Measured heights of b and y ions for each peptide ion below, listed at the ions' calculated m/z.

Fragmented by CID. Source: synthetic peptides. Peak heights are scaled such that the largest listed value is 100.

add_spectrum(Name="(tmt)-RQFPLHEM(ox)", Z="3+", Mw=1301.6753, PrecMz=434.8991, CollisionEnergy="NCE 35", mz=[504.801,379.729,569.322,386.271,166.053,295.096,642.292,257.669,331.203,871.535,193.639,321.649], intensity=[100,77,55,21,11,6,6,4,4,4,2,2], annotation=["b6++","b4++","b7++","b1","y1","y2","y5","b2++","b3++","b5","b1++","y5++"])

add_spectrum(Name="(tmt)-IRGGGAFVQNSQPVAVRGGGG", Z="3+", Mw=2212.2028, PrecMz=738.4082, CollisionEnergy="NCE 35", mz=[769.432,722.897,658.867,558.330,615.351,573.310,984.522,494.301,897.490,987.594,820.957,1098.565,502.273,672.379,771.423,856.476,888.525,906.010,385.219,1115.652,444.766,403.205,1444.786,1226.624,1229.695,1316.727,741.457,857.935], intensity=[100,74,31,28,27,16,13,11,10,10,9,9,7,7,7,7,7,7,6,6,5,4,4,3,2,2,1,1], annotation=["y9","b12++","b11++","b9++","b10++","y7","y11","b8++","y10","b8","b14++","y12","y6","y8","b13++","b15++","b7","b16++","y9++","b9","b7++","y5","b12","y13","b10","b11","b6","y19++"])

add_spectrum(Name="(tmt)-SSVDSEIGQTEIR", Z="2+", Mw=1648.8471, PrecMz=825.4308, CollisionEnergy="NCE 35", mz=[618.330,1032.532,834.404,1362.659,947.488,288.203,703.373,1147.559,503.303,404.234,1475.743,705.362,1132.568,317.202,1333.659,518.293,1004.510,1246.627,473.254,945.500,1233.616,646.352,417.246], intensity=[100,83,20,19,17,14,14,13,9,8,8,7,7,6,6,4,4,4,3,3,3,2,1], annotation=["b4","y9","b6","b11","b7","y2","y6","y10","b3","b2","b12","b5","b9","b1","y12","y4","b8","y11","y8++","y8","b10","y5","y3"])